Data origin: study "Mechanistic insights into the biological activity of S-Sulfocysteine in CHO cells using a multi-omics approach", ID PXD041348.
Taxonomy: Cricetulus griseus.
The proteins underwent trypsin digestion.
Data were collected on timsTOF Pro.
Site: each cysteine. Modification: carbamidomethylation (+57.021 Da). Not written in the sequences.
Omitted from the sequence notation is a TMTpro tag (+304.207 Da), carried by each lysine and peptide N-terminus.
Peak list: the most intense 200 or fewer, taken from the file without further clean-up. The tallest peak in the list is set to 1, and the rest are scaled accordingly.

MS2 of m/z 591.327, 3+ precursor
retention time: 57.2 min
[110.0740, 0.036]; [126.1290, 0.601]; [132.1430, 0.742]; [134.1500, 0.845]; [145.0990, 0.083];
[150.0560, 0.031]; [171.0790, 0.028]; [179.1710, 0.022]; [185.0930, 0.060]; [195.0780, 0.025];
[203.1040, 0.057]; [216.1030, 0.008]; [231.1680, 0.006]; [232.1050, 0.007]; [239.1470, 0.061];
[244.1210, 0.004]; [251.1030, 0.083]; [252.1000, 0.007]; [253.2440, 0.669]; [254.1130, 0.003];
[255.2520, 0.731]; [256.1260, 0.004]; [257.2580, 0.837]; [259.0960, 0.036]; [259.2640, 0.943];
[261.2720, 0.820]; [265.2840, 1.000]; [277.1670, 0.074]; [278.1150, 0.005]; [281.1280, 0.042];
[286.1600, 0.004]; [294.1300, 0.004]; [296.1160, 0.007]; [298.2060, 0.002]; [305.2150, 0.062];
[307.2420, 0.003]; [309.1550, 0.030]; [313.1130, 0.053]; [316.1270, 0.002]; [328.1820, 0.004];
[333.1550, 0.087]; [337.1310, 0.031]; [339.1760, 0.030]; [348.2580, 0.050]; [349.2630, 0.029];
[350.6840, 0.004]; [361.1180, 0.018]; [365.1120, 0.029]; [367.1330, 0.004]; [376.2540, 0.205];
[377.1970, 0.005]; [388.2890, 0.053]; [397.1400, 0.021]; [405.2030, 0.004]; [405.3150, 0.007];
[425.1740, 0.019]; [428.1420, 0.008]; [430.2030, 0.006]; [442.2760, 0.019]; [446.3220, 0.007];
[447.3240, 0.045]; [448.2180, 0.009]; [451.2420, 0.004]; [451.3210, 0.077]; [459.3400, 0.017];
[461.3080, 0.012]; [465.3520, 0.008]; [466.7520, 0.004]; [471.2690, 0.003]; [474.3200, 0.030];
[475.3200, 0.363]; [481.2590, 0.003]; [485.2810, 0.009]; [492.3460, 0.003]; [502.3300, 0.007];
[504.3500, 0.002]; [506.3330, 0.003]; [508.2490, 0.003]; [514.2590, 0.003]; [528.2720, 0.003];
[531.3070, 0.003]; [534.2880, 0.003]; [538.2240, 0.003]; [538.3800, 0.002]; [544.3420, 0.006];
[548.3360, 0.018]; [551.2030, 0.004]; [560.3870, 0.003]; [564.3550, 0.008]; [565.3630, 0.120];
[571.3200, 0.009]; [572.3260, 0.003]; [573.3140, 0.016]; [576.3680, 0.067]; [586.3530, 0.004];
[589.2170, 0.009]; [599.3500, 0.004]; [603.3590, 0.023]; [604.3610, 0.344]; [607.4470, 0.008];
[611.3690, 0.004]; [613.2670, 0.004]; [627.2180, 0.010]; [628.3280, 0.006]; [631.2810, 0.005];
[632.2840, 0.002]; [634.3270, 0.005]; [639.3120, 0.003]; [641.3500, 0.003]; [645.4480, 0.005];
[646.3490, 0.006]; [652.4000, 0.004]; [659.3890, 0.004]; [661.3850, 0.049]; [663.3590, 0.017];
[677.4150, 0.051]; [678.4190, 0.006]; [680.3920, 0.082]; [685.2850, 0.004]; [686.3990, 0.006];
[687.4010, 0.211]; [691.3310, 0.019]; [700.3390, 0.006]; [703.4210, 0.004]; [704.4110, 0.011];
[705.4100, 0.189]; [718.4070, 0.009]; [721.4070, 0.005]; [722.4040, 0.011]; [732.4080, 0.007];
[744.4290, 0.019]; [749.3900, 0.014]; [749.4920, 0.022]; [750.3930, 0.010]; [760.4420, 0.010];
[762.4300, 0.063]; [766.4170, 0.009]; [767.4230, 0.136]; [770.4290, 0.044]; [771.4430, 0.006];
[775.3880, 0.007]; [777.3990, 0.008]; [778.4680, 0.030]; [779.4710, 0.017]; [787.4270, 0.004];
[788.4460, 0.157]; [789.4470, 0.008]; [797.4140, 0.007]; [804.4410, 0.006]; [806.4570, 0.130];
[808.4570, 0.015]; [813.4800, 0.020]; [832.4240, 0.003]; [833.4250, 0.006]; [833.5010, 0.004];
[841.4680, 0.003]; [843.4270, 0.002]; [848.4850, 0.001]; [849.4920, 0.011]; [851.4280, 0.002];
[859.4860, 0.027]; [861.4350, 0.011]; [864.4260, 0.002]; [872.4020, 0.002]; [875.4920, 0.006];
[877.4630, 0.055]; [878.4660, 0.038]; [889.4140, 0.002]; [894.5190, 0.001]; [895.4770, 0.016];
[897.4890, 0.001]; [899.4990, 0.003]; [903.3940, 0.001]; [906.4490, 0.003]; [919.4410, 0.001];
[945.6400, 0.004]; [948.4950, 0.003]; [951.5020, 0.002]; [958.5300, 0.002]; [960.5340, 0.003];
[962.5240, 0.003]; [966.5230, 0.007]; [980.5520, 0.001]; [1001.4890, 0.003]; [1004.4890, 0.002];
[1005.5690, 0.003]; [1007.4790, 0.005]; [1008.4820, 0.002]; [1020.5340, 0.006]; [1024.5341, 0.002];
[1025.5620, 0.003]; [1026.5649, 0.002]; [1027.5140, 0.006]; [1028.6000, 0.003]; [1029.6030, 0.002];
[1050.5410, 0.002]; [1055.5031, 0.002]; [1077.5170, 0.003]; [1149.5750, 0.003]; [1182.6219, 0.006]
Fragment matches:
mz,ion
126.13,reporter
132.14,reporter
134.15,reporter
305.22,intact tag
348.26,a1
376.25,b1
447.32,a2
451.32,y1
475.32,b2
534.29,y7 2+
548.34,y2-NH3
565.36,y2
576.37,a3
586.35,b3-H2O
604.36,b3
663.36,y3-NH3
677.42,a4
678.42,a4 M+1
680.39,y3
687.40,b4-H2O
705.41,b4
767.42,y4
778.47,a5
779.47,a5 M+1
788.45,b5-H2O
789.45,b5-H2O M+1
806.46,b5
859.49,b6-H2O
877.46,y5-H2O
878.47,y5-H2O M+1
895.48,y5
966.52,y6
1050.54,y7-NH3
Peptide: AVETTAQSDNK - 0.99
Mods: only the fixed ones | Formula: C62[13C]14H128N16[15N]4O27 | Monoisotopic mass: 1770.9609 Da | Matched intensity: 40% | Bonds covered: 10 of 10 | Protein's organism: Cricetulus griseus